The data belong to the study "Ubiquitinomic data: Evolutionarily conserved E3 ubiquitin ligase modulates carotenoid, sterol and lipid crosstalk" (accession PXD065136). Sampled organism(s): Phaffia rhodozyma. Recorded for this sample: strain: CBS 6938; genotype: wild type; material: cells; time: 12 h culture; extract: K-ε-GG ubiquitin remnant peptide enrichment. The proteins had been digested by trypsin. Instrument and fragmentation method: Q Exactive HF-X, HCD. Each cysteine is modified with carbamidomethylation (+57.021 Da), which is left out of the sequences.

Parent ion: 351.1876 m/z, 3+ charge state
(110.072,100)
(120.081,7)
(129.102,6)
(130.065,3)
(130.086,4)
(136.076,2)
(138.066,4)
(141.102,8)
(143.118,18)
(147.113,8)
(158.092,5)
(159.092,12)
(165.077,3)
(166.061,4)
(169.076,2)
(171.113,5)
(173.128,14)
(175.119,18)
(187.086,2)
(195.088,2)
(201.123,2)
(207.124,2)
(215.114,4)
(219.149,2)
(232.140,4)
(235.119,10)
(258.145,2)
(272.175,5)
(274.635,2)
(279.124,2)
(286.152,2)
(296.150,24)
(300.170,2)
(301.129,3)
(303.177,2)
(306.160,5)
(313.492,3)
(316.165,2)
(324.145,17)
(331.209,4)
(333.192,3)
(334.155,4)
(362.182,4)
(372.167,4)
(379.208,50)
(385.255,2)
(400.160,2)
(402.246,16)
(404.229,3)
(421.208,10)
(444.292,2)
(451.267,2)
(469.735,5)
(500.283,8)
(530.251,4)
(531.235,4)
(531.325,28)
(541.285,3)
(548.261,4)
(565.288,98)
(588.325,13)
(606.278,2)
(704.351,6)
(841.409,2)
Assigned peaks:
110.072  immonium H
159.092  immonium W
421.208  y6²⁺
147.113  y1
704.351  y5
129.102  y1-H2O
469.735  y7²⁺
130.086  y1-NH3
372.167  int. YHA
313.492  y7³⁺
404.229  y3
541.285  y4
333.192  y2
606.278  int. PHYHA
841.409  y6
316.165  y2-NH3
136.076  immonium Y
Leading candidate: IPHYHAWK
Confidence in the match: 99%
Lower-ranked matches: none in contention
Matched intensity: 29%
Bond coverage: 7 of 7
Source protein: Delta 12 fatty acid desaturase (A0A0F7STI1)
Protein positions: 364-371
Organism: Phaffia rhodozyma
Measured neutral mass: 1050.541 Da